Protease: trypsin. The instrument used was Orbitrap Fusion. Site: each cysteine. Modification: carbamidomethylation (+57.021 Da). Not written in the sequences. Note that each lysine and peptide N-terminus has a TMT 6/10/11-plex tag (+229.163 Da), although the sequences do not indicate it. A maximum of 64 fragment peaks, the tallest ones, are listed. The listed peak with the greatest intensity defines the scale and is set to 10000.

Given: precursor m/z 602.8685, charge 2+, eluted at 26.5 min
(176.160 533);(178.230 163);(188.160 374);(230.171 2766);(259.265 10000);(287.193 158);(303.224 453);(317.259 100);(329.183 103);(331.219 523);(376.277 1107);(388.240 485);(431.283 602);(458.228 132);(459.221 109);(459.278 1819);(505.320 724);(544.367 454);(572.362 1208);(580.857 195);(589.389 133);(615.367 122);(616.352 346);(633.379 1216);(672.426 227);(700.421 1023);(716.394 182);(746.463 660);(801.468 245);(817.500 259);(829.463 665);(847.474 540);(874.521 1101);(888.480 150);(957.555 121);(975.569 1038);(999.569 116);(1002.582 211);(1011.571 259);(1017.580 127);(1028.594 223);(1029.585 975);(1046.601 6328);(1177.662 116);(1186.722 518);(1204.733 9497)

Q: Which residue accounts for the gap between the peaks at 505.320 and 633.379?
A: That is a gap of 128.059, so it matches glutamine (Q) (residue mass 128.059).

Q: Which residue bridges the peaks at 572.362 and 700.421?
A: Gap 128.059: glutamine (Q), residue mass 128.059.

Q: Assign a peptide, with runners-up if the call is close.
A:
1. TGAIQEK - 99%

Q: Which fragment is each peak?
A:
m/z 230.171: tag ion
m/z 303.224: a1
m/z 331.219: b1
m/z 376.277: y1
m/z 388.240: b2
m/z 431.283: a3
m/z 459.278: b3
m/z 505.320: y2
m/z 544.367: a4
m/z 572.362: b4
m/z 615.367: y3-H2O
m/z 616.352: y3-NH3
m/z 633.379: y3
m/z 672.426: a5
m/z 700.421: b5
m/z 746.463: y4
m/z 801.468: a6
m/z 817.500: y5
m/z 829.463: b6
m/z 874.521: y6
m/z 1204.733: parent

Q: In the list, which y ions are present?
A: y1, y2, y3, y4, y5 and y6.

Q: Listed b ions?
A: b1, b2, b3, b4, b5 and b6.

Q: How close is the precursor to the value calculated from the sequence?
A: Theoretical m/z 602.8687; mass error -0.4 ppm.